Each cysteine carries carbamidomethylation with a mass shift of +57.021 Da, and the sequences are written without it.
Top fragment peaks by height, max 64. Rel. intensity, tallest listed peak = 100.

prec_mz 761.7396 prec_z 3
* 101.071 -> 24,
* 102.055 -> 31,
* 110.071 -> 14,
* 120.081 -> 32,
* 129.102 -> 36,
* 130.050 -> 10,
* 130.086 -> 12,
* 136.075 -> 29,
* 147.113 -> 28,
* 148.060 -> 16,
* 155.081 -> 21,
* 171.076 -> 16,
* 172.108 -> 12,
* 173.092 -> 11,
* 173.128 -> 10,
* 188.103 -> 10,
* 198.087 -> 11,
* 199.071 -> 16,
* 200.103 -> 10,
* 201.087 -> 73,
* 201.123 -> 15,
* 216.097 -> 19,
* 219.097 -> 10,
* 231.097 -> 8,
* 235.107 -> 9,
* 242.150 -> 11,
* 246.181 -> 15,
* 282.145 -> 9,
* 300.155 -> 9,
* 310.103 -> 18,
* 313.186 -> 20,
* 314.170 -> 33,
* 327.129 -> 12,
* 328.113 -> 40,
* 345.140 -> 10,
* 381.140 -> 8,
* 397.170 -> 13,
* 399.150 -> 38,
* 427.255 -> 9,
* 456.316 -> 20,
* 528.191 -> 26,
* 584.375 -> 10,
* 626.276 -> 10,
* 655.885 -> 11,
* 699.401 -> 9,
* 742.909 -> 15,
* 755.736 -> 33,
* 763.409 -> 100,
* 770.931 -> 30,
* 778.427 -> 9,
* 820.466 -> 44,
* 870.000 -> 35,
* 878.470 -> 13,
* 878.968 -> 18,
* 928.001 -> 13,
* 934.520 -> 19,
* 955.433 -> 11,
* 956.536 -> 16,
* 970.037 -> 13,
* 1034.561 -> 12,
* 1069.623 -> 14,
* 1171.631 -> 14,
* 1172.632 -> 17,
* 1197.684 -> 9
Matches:
- QSEAEVVTEIQLEKDQPLVK (confident)
Mods: none
Molecular formula: C99H167N25O36
Intensity explained: 62%
Protein: Mediator of DNA damage checkpoint protein 1 (MDC1, Q14676)
Fragment ions: 101.071 (a(1)); 102.055 (immonium E); 129.102 (y(1)-H2O); 130.086 (y(1)-NH3); 147.113 (y(1)); 173.092 (EA-CO internal); 173.128 (VT-CO internal); 188.103 (a(2)); 198.087 (b(2)-H2O); 199.071 (b(2)-NH3); 201.087 (EA internal); 201.123 (VT internal); 216.097 (b(2)); 231.097 (TE internal); 242.150 (IQ internal); 246.181 (y(2)); 282.145 (AEV-H2O internal); 300.155 (AEV internal); 327.129 (b(3)-H2O); 328.113 (b(3)-NH3); 345.140 (b(3)); 399.150 (b(4)-NH3); 456.316 (y(4)); 528.191 (b(5)-NH3); 584.375 (y(5)); 626.276 (b(6)-H2O); 655.885 (y(11) 2+); 699.401 (y(6)); 755.736 (parent-H2O 3+); 770.931 (y(13) 2+); 820.466 (y(14) 2+); 870.000 (y(15) 2+); 934.520 (y(16) 2+); 955.433 (b(9)-H2O); 956.536 (y(8)); 970.037 (y(17) 2+); 1034.561 (y(18) 2+); 1069.623 (y(9)); 1197.684 (y(10))

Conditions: Species of origin: Homo sapiens. The sample: method: strong cation exchange fractionation; extract: strong cation exchange peptide fraction; fraction: SCX fraction 4. Digested with trypsin. Precursors were fragmented using HCD.